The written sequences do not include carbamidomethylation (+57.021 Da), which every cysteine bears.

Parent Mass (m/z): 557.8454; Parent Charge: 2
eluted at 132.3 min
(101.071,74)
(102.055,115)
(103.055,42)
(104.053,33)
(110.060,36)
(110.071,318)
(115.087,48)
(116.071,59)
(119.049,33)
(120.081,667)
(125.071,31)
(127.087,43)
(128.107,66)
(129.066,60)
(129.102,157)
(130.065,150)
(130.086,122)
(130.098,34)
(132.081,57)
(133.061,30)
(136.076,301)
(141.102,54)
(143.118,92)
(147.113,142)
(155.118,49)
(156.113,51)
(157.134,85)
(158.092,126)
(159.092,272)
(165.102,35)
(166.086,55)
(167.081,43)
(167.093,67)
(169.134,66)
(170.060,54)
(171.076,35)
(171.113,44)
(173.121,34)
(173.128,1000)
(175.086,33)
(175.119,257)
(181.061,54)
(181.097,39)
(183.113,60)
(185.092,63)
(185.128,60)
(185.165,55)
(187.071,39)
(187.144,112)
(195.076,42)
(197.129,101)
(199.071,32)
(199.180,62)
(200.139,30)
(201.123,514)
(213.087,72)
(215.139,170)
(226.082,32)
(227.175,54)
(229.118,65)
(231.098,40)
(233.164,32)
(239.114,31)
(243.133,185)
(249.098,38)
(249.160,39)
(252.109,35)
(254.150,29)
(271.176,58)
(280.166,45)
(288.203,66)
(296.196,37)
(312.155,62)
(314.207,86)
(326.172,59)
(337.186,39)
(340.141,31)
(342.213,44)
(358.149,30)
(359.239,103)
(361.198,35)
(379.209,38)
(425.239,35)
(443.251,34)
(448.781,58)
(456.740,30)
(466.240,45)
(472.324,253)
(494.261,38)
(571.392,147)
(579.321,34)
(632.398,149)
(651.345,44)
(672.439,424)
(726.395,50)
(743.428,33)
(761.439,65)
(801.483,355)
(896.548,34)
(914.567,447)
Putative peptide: SILETVLALR
Chance of being right: 99%
Mods: none; Calculated mass: 1113.6758 Da; Share of listed intensity explained: 49%; Backbone bonds with an ion: 8 of 9; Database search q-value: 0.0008; Source protein: Uridine 5'-monophosphate synthase (bma-umps-1, A0A0J9Y162); Residues: 133-142; Stretches of unproven order: S1-I2
Matched peaks: 102.055 immonium E | 157.134 internal LA-CO | 158.092 y1-NH3 | 173.128 a2 | 175.119 y1 | 183.113 b2-H2O | 185.128 internal LA | 199.180 internal IL-CO | 201.123 b2 | 213.087 internal ET-H2O | 215.139 internal LE-CO | 227.175 internal IL | 231.098 internal ET | 243.133 internal LE | 271.176 y2-NH3 | 288.203 y2 | 296.196 b3-H2O | 314.207 b3 | 342.213 y3-NH3 | 359.239 y3 | 425.239 b4-H2O | 443.251 b4 | 448.781 y8-H2O++ | 472.324 y4 | 571.392 y5 | 672.439 y6 | 801.483 y7 | 896.548 y8-H2O | 914.567 y8

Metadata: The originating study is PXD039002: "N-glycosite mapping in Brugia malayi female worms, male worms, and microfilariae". Sampled organism(s): Brugia malayi. The sample: material: microfilariae; time: microfilariae; treatment: PNGase F deglycosylation in 18O water; extract: total tryptic peptides (no enrichment). The protease used was trypsin. Acquisition details: instrument Q Exactive, fragmentation HCD.